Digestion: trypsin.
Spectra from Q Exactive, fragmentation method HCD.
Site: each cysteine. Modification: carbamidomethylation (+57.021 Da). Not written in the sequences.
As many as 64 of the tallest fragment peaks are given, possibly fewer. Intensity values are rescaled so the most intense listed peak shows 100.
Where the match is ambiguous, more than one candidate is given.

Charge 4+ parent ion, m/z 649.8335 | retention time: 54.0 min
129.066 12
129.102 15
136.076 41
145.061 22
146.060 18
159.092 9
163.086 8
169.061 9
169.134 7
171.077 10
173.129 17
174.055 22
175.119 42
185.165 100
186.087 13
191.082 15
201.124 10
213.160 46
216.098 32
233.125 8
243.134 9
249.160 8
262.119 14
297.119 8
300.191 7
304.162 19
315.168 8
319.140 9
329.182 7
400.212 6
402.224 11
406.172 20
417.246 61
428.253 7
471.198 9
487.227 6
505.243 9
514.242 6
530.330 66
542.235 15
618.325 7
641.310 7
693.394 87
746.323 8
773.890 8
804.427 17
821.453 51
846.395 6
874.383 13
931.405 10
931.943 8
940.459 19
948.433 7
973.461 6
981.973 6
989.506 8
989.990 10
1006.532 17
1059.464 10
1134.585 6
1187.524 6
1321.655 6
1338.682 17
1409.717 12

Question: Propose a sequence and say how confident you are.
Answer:
1. VLSGAW(+3.99)VGFEHAGFQGQQYILER: 90%

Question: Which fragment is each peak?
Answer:
| m/z | ion |
|---|---|
| 129.066 | GA internal |
| 136.076 | imm. Y |
| 145.061 | SG internal |
| 159.092 | imm. W |
| 173.129 | LS-28 internal |
| 175.119 | y1 |
| 185.165 | a2 |
| 186.087 | QG internal |
| 201.124 | LS internal |
| 213.160 | b2 |
| 216.098 | SGA internal |
| 243.134 | LE internal |
| 262.119 | AW(+3.99) internal |
| 300.191 | b3 |
| 304.162 | y2 |
| 319.140 | GAW(+3.99) internal |
| 329.182 | LSGA internal |
| 402.224 | y6-18(2+) |
| 406.172 | SGAW(+3.99) internal |
| 417.246 | y3 |
| 428.253 | b5 |
| 471.198 | GFEH internal |
| 530.330 | y4 |
| 618.325 | b6 |
| 693.394 | y5 |
| 773.890 | y13(2+) |
| 804.427 | y6-17 |
| 821.453 | y6 |
| 931.943 | y16-17(2+) |
| 940.459 | y16(2+) |
| 989.506 | y8-17 |
| 989.990 | y17(2+) |
| 1006.532 | y8 |
| 1134.585 | y9 |
| 1321.655 | y11-17 |
| 1338.682 | y11 |
| 1409.717 | y12 |

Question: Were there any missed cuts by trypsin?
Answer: There are none.